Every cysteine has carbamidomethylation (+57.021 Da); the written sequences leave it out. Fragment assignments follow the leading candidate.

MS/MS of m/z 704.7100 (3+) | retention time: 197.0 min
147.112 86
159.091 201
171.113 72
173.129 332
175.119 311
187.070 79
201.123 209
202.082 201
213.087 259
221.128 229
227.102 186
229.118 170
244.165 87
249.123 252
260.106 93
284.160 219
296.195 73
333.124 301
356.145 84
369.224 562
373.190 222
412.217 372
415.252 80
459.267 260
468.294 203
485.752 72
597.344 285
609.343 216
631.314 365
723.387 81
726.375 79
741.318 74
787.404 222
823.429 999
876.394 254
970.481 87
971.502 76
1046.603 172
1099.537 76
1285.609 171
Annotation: 175.12 = y1 +R, 369.22 = y3 +PP, 468.29 = y4 +V, 597.34 = y5 +E, 726.38 = y6 +E, 823.43 = y7 +P, 412.22 = y7++, 970.48 = y8 +F, 485.75 = y8++, 1099.54 = y9 +E, 1285.61 = y11 +GE, 415.25 = b4, 284.16 = b3-H2O, 173.13 = internal SL-CO, 187.07 = internal GE, 201.12 = internal SL, 227.10 = internal PE, 229.12 = internal EV, 356.15 = internal PEE
Best hit: TSLILSLVGEEFPEEVPPR (prob. 99%)
Mods: none
Theoretical neutral mass: 2111.1150 Da
Mass error: -3.2 ppm
Explained intensity: 55%
Bonds covered: 10 of 18
Taxon: Homo sapiens
Residues whose order the peaks leave open: T1-I4, L5-V8, G9-E10

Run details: Sample: Homo sapiens. Cells lysed in SDS buffer, briefly run on NuPAGE gel, in-gel trypsin digestion; nanoACQUITY UPLC BEH C18 245 min gradient, Q Exactive Plus or HF, top-20 DDA; MaxQuant LFQ. The sample: material: cultured cells; medium: RPMI 1640 with 10% fetal calf serum. Enzyme used for proteolysis: trypsin. Spectra were acquired by HCD fragmentation.